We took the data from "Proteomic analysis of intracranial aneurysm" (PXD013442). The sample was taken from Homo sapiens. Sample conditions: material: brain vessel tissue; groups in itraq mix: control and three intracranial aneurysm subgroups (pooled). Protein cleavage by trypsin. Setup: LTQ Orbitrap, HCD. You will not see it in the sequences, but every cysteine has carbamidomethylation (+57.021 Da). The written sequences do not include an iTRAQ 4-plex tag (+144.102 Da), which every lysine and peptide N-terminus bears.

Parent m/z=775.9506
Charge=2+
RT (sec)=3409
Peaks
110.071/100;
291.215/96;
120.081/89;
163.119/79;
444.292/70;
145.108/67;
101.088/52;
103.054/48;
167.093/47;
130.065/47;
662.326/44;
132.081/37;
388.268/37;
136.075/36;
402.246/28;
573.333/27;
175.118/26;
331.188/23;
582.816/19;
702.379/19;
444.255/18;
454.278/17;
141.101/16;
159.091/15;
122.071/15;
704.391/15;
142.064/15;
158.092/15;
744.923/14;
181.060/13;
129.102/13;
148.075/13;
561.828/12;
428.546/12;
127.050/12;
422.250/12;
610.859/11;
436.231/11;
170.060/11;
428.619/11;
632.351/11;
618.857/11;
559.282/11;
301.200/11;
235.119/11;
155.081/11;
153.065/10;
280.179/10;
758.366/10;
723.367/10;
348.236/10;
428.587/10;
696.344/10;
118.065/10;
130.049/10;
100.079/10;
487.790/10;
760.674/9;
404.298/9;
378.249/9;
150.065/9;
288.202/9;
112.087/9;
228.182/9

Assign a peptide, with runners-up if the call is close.
  WVFKEEGVLR (0.99)

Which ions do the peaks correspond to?
112.09 imm(R-NH3), 120.08 imm(F), 145.11 tag ion, 158.09 y1-NH3, 159.09 imm(W), 175.12 y1, 288.20 y2, 331.19 b1, 444.29 y4, 487.79 y7 2+, 573.33 y5, 582.82 b7 2+, 610.86 y9 2+, 632.35 b8 2+, 702.38 y6

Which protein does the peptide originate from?
Dolichyl-diphosphooligosaccharide--protein glycosyltransferase 48 kDa subunit (DDOST, P39656), residues 298 to 307.